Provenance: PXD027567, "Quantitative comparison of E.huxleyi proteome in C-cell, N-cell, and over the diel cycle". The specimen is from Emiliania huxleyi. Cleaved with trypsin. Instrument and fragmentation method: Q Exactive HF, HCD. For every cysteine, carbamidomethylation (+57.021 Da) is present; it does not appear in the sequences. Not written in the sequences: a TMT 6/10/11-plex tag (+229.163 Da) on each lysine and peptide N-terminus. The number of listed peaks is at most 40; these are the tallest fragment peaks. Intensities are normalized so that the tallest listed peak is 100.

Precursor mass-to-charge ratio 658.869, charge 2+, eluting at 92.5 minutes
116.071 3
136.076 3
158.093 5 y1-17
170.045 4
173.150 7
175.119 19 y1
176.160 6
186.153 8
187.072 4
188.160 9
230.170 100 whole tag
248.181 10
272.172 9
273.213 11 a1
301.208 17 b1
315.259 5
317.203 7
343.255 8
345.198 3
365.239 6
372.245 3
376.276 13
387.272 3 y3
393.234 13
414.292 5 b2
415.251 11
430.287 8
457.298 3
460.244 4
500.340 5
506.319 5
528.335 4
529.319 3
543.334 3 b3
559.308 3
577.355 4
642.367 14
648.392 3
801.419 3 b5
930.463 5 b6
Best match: AIEEEEVLR
Confidence: secure
Share of listed intensity explained: 48%
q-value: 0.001